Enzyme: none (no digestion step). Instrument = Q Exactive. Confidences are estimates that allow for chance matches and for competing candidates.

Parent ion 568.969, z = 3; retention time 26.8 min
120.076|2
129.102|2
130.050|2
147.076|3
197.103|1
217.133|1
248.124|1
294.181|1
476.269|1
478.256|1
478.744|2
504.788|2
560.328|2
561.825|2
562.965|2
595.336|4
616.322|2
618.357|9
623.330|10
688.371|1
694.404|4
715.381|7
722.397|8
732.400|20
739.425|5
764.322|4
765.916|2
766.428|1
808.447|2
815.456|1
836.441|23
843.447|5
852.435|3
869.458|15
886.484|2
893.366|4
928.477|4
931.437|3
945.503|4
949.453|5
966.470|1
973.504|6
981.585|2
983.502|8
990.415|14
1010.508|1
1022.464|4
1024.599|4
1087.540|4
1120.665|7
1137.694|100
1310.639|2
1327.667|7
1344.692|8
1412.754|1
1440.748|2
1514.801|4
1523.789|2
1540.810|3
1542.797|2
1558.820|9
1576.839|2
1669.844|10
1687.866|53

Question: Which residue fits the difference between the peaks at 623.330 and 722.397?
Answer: The match is valine (V): gap 99.067, residue mass 99.068.

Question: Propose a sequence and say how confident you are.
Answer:
1. GRVYFVNHNTRITQ [99%]

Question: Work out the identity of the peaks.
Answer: y1 = 147.076, y2 = 248.124, y5 = 618.357, y6 = 732.400, y7 = 869.458, y8 = 983.502, b5 = 623.330, b6 = 722.397, b7 = 836.441, b8 = 973.504, b9 = 1087.540, b11 = 1344.692, b13 = 1558.820, y1-NH3 = 130.050, y7-NH3 = 852.435, y8-NH3 = 966.470, b2-NH3 = 197.103, b8-NH3^2 = 478.744, b11-NH3 = 1327.667, b12-NH3 = 1440.748, b13-H2O = 1540.810, a5 = 595.336, a6 = 694.404, a7 = 808.447, a8 = 945.503, prec-H2O^3 = 562.965

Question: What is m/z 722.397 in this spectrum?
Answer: The m/z 722.397 peak is b6, meaning the first 6 residues (GRVYFV), charge 1+.

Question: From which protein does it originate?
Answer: E3 ubiquitin-protein ligase Itchy homolog (ITCH, Q96J02), residues 452 to 465.

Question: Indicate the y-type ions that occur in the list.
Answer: y1, y2, y5, y6, y7 and y8.

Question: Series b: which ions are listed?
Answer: b5, b6, b7, b8, b9, b11 and b13.